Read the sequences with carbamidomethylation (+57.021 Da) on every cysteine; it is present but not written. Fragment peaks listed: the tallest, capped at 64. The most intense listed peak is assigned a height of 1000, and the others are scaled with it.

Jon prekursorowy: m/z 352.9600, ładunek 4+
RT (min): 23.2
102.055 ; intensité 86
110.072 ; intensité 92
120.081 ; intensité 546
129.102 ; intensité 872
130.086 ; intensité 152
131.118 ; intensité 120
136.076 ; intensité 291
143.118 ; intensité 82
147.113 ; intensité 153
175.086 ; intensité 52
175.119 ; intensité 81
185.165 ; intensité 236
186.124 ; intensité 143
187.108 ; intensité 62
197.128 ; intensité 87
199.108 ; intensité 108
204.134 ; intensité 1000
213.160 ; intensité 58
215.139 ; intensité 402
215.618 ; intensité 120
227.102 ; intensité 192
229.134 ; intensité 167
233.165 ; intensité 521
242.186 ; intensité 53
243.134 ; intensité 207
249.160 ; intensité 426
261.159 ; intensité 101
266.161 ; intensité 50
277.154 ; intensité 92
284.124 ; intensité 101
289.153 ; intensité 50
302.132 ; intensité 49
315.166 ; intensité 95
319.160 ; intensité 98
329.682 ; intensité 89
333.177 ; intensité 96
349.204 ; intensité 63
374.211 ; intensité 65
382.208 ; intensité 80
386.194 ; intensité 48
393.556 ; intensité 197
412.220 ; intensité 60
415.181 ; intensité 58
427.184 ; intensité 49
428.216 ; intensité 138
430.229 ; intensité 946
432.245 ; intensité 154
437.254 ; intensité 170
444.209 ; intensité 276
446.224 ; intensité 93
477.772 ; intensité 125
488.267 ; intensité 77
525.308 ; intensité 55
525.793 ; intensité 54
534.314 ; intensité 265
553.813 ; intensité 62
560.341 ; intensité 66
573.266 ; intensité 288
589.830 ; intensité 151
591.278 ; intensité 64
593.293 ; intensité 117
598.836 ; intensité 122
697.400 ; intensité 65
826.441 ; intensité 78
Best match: VLELKEHKLDGK
Probability: 0.99
Mass error: +1.7 ppm; Bond coverage: 11 of 11; Neutral mass: 1407.811 Da
Marked peaks:
- immonium E, 102.06
- immonium H, 110.07
- y1-H2O, 129.10
- y1-NH3, 130.09
- y1, 147.11
- a2, 185.17
- y2-H2O, 186.12
- y2-NH3, 187.11
- y2, 204.13
- b2, 213.16
- y3-NH3, 302.13
- y3, 319.16
- y6^2, 349.20
- y4, 432.25
- y11^3, 437.25
- y8^2, 477.77
- y9-H2O^2, 525.31
- y9^2, 534.31
- y5, 560.34
- y10-H2O^2, 589.83
- y10^2, 598.84
- y6, 697.40
- y7, 826.44

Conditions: Sample source (organism): Homo sapiens. Recorded for this sample: strain: HEK293T; medium: DMEM with 10% fetal calf serum and 2 mM glutamine; method: Q Exactive, HCD, label-free. The protease used was trypsin. Ions fragmented via HCD.